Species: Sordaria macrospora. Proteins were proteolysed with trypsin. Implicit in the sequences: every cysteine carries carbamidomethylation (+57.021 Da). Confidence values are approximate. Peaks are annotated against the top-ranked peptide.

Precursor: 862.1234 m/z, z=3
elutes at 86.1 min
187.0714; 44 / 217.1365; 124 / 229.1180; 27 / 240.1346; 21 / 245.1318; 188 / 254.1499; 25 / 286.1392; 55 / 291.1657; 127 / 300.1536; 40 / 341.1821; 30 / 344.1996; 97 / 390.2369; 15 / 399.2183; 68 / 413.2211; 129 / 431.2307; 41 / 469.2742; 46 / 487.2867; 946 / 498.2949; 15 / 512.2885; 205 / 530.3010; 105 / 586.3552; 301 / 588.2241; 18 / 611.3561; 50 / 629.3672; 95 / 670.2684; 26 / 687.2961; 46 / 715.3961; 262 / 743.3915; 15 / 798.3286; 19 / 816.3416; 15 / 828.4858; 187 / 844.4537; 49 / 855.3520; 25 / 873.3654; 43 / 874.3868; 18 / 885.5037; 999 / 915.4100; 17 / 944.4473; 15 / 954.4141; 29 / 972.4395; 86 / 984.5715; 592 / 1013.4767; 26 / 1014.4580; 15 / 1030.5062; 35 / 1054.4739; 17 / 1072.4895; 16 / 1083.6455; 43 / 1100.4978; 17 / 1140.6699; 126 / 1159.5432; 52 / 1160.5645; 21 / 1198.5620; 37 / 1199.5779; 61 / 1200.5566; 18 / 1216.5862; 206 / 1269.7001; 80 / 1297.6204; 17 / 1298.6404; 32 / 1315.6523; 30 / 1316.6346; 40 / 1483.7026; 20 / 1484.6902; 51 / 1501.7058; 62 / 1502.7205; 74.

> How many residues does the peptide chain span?
26 residues.

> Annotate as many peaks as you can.
291.1657 [y3], 390.2369 [y4], 487.2867 [y5], 586.3552 [y6], 715.3961 [y7], 828.4858 [y8], 885.5037 [y9], 984.5715 [y10], 1083.6455 [y11], 1140.6699 [y12], 1269.7001 [y13], 245.1318 [b2], 344.1996 [b3], 431.2307 [b4], 530.3010 [b5], 629.3672 [b6], 844.4537 [b8], 1216.5862 [b12], 1315.6523 [b13], 1501.7058 [b15], 469.2742 [y5-H2O], 413.2211 [b4-H2O], 512.2885 [b5-H2O], 611.3561 [b6-H2O], 1198.5620 [b12-H2O], 1298.6404 [b13-NH3], 1483.7026 [b15-H2O], 1484.6902 [b15-NH3], 217.1365 [a2], 187.0714 [internal GE], 229.1180 [internal VE], 254.1499 [internal PVG], 286.1392 [internal EGV], 300.1536 [internal GLE], 341.1821 [internal PVGS], 1502.7205 [b15 M+1]

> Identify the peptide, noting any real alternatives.
MLVSVVNTGEEGVEGVVGLEVPVGSK, probability 99%

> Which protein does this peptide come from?
Glycoside hydrolase family 30 protein (SMACR_04400, A0A8S8ZSW8), residues 511 to 536.

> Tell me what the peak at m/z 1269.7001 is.
m/z 1269.7001, ion y13, the last 13 residues (EGVVGLEVPVGSK), charge 1+.